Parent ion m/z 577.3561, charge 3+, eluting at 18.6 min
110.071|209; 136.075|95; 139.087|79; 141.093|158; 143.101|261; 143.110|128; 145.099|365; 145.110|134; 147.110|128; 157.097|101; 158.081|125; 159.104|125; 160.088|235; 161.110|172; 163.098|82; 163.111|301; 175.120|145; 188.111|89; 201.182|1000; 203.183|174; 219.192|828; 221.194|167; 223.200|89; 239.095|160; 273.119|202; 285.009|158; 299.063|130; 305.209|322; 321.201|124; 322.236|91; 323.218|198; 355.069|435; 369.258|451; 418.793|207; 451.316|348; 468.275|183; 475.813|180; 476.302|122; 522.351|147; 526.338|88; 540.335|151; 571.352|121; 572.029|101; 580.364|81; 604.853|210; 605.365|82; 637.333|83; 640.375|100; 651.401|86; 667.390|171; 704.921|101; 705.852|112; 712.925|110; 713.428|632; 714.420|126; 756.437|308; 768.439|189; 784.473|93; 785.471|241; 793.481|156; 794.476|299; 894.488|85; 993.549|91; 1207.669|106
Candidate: [+304.2054]-K[+304.2054]VNEEAK[+304.2054] (near certain, 99%)
Chemical formula: C55[13C]21H132N19[15N]3O22 | Calculated monoisotopic mass: 1729.0502 Da | Error: -2.2 ppm | Cleavages seen: 6 of 6 | Measured neutral mass: 1729.046 Da
Peak identities: 451.316: y(1), 522.351: y(2), 651.401: y(3), 894.488: y(5), 993.549: y(6), 369.258: b(1)^2+, 418.793: b(2)^2+, 475.813: b(3)^2+, 540.335: b(4)^2+, 604.853: b(5)^2+, 640.375: b(6)^2+, 571.352: prec-H2O^3+, 305.209: whole tag

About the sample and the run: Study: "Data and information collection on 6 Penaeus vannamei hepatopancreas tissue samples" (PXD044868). Derived from Penaeus vannamei. Recorded for this sample: material: hepatopancreas; treatment: white spot syndrome virus infection; time: 12 h post infection. The proteins had been digested by trypsin. The peptides were measured on Q Exactive HF.